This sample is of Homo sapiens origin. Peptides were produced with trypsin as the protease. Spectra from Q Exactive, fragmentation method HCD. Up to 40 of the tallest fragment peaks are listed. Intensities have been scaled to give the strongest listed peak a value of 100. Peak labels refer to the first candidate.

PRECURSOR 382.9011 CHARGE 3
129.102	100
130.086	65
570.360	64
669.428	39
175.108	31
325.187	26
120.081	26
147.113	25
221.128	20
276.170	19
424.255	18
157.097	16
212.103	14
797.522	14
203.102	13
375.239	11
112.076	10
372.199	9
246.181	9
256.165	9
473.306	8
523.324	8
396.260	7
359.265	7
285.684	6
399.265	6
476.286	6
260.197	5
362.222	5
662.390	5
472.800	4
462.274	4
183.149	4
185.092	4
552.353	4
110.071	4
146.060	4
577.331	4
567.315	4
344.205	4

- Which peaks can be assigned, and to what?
  129.102 (y1-H2O) | 130.086 (y1-NH3) | 570.360 (y5) | 669.428 (y6) | 175.108 (a2) | 325.187 (int. PNL) | 120.081 (immonium F) | 147.113 (y1) | 276.170 (int. FK) | 424.255 (int. VPNL) | 212.103 (int. PN) | 797.522 (y7) | 203.102 (b2) | 375.239 (int. FKV) | 246.181 (y2) | 473.306 (y4) | 523.324 (y9++) | 359.265 (y3) | 285.684 (y5++) | 399.265 (y7++) | 476.286 (int. TFKV) | 472.800 (y8++) | 185.092 (b2-H2O) | 577.331 (b5)

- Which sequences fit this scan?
  TTFKVPNLVK
Reliability: 99%

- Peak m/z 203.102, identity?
  The identity of the m/z 203.102 peak is b2: the first 2 residues (TT), charge 1+.

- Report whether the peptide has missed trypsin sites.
  Yes: after K4 (1 in all).

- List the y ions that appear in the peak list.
  y1, y2, y3, y4, y5, y6, y7, y8 and y9.

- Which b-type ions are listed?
  b2 and b5.